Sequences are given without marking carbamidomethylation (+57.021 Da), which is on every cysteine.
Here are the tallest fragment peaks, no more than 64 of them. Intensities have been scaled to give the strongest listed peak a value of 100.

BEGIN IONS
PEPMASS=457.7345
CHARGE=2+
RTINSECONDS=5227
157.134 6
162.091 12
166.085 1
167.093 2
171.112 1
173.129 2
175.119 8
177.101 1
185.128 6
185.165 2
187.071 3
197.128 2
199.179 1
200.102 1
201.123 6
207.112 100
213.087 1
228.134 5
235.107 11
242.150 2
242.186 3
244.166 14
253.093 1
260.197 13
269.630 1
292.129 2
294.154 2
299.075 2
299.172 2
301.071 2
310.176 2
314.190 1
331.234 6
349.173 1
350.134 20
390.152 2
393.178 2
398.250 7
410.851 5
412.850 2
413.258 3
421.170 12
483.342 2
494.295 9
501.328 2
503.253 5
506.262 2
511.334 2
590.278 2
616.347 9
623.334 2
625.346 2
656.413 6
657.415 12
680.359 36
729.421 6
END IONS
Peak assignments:
mz,ion
207.11,a2
680.36,y6
350.13,int(GEY)
260.20,y2
421.17,b4
235.11,b2
494.30,y4
331.23,y3
157.13,int(AL-CO)
185.13,int(AL)
242.19,y2-H2O
187.07,int(GE)
623.33,y5
393.18,a4
292.13,b3
Best match: SFGEYALK
Probability: 98%
PTMs: none; Formula: C43H63N9O13; Theoretical neutral mass: 913.4545 Da; Error: -0.1 ppm; Bonds covered: 5 of 7; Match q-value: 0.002; From protein: Large ribosomal subunit protein uL16 (rplP, Q9HWE2); Location: 28-35; Organism: Pseudomonas aeruginosa; Specificity: one end was not made by the enzyme

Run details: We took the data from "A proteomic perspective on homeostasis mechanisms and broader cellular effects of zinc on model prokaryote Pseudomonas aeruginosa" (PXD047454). Sample species: Pseudomonas aeruginosa PAO1. The sample: material: cells; medium: M9 minimal medium; time: 16 h (mid-log phase). Digestion was done with trypsin. Instrument = Q Exactive.